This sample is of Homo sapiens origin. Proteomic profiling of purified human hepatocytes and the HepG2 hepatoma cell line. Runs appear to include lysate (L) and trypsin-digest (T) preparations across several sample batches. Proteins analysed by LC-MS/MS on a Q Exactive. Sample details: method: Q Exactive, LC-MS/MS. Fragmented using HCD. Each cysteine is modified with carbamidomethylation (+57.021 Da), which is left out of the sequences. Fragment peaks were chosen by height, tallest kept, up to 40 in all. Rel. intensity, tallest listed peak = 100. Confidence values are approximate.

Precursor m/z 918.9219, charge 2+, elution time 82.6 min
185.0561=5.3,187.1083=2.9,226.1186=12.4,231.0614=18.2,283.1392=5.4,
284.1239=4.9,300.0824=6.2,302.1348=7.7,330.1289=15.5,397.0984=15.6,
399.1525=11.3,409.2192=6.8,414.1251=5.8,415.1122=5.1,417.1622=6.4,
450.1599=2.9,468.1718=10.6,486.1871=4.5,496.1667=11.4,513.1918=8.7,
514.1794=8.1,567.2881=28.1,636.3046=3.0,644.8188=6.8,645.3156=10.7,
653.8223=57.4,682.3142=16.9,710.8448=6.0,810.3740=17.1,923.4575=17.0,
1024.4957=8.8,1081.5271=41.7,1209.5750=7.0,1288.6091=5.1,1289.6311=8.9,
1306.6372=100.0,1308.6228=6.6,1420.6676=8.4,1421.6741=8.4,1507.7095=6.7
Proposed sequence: N[+0.9840]DVSNPQGTLQDGTSRF, 0.99
Precursor mass error: +0.4 ppm; Matched intensity: 82%; Cleavages seen: 12 of 16; Source protein: Alcohol dehydrogenase 1A (ADH1A, P07327); Location: 115-131
Annotated peaks: int VS at 187.11, int PQ at 226.12, b2 at 231.06, int PQG at 283.14, a3 at 302.13, b3 at 330.13, b4-18 at 399.15, y3 at 409.22, b4 at 417.16, b5-18 at 513.19, b5-17 at 514.18, y5 at 567.29, y12-18^2 at 644.82, y12-17^2 at 645.32, y12^2 at 653.82, y6 at 682.31, y13^2 at 710.84, y7 at 810.37, y8 at 923.46, y9 at 1024.50, y10 at 1081.53, y11 at 1209.58, y12 at 1306.64, y13 at 1420.67, y13 iso1 at 1421.67, y14 at 1507.71